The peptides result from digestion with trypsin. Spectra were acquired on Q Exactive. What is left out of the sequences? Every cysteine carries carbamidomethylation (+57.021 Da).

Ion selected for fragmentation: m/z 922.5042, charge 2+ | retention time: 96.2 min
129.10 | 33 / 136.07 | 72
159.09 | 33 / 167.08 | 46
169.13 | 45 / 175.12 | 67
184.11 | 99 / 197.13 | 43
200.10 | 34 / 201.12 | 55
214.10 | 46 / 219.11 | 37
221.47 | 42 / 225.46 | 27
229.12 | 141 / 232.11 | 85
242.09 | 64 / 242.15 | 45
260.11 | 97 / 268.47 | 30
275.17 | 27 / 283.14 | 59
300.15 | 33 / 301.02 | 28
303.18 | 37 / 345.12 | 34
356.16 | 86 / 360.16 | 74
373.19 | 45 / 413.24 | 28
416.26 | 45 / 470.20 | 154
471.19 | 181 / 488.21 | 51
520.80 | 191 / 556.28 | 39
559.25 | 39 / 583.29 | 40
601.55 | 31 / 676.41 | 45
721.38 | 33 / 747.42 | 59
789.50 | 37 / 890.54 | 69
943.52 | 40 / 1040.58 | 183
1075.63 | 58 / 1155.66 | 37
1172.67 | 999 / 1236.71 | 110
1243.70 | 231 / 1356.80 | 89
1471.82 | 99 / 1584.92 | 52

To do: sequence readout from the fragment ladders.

Precursor at m/z 922.5042 and 2+, hence neutral mass 1842.994 Da.

y series, reading in from the C-terminus, initial value water plus a proton (19.018):
y1 175.12: +156.10 = R
y2 303.18: +128.06 = Q
y3 416.26: +113.08 = L/I
y5 676.41: +260.15 = possibly F + L/I
y6 789.50: +113.09 = L/I
y7 890.54: +101.04 = T
y9 1075.63: +185.09 = possibly A + N, or G + Q
y10 1172.67: +97.04 = P
y11 1243.70: +71.03 = A
y12 1356.80: +113.10 = L/I
y13 1471.82: +115.02 = D
y14 1584.92: +113.10 = L/I
Gap between the last y ion and the whole peptide (MH+): 259.08 = possibly C(+57.02) + V, or M + Q

b series, read from the N-terminus, beginning at a proton (1.007):
b2 260.11: +259.10 = possibly C(+57.02) + V, or M + Q
b3 373.19: +113.08 = L/I
b4 488.21: +115.02 = D

Combined: {259.10}LDLAP{185.09}TL{260.15}LQR. These steps give only the mass of each gap. Read L as L or I.

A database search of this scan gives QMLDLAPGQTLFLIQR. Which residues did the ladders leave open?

The gap of 259.10 is QM, calculated 259.099.
The gap of 185.09 is GQ, calculated 185.080.
The gap of 260.15 is FL, calculated 260.152.
The whole peptide comes to 1843.003 Da, against 1842.994 measured.

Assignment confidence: 99%
Fragment assignments: 1172.67 [y10], 1243.70 [y11], 471.19 [b4-NH3], 470.20 [b4-H2O], 229.12 [internal LD], 1471.82 [y13], 260.11 [b2], 1356.80 [y12], 356.16 [b3-NH3], 232.11 [a2], 360.16 [internal MLD], 890.54 [y7], 175.12 [y1], 242.09 [b2-H2O], 283.14 [internal PGQ], 1075.63 [y9], 201.12 [internal LD-CO], 1584.92 [y14], 488.21 [b4], 676.41 [y5], 416.26 [y3], 242.15 [internal IQ], 373.19 [b3], 583.29 [b5-H2O], 1155.66 [y10-NH3], 303.18 [y2], 789.50 [y6], 300.15 [internal DLA], 413.24 [internal LDLA]